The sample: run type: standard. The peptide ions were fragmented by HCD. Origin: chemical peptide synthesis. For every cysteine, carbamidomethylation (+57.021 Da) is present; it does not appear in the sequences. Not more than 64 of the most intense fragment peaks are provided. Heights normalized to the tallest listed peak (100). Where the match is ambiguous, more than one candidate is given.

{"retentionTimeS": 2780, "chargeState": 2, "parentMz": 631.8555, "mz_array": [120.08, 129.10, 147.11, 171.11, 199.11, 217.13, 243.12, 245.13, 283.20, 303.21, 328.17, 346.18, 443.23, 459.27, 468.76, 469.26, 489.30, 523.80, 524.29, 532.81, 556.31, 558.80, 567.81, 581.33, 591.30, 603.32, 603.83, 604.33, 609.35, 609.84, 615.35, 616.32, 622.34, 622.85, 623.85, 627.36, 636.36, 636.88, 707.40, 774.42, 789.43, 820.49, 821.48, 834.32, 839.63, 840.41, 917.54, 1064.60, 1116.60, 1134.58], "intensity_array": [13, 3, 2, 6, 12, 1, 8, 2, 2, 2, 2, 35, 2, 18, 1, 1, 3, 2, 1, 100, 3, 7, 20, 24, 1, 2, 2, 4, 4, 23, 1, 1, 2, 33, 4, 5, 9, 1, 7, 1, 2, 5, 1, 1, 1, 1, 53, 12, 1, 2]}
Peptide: TPFPLAFWRK - 0.99
Theoretical neutral mass: 1261.6972 Da
Share of listed intensity explained: 81%
Backbone bonds with an ion: 9 of 9
Order taken from the database: none
Annotated peaks:
F immonium 120.08
y1-H2O 129.10
y1 147.11
a2 171.11
b2 199.11
PF-CO internal 217.13
PF internal 245.13
y2 303.21
b3-H2O 328.17
b3 346.18
b4 443.23
y7 2+ 459.27
y3 489.30
y8-NH3 2+ 524.29
y8 2+ 532.81
b5 556.31
b9 2+ 558.80
y9 2+ 581.33
b6-H2O 609.35
p-H2O 2+ 622.85
b6 627.36
y4 636.36
y5 707.40
b7 774.42
y6 820.49
y7 917.54
y8 1064.60
b9 1116.60